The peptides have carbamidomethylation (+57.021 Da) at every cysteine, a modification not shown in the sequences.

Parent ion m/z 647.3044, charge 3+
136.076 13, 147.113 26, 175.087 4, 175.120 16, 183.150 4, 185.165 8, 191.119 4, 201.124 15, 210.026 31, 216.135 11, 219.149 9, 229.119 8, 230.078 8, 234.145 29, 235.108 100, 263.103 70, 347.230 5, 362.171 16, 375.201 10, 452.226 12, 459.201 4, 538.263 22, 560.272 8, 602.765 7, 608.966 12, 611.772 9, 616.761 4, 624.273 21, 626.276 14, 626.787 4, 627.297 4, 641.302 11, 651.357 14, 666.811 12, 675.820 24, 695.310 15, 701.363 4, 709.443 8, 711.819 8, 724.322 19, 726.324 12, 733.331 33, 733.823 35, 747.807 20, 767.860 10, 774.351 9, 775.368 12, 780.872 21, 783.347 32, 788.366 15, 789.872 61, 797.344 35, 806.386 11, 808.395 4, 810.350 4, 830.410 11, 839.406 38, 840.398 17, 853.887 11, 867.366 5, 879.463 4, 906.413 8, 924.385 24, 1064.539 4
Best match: SYAHLFSPLGGDAGDNYR - very strong, 99%
Modifications: none
Theoretical neutral mass: 1938.8860 Da
Intensity explained: 17%
Bonds covered: 9 of 17
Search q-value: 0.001
What each peak is: 136.08 Imm-Y, 175.12 y1, 452.23 y3, 459.20 b4, 602.77 y12-NH3^2, 624.27 y5, 641.30 p-H2O^3, 675.82 y13-H2O^2, 695.31 y6, 788.37 b7-H2O, 806.39 b7, 810.35 y7, 867.37 y8, 924.39 y9

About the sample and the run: For digestion, trypsin was used. MS used: Q Exactive.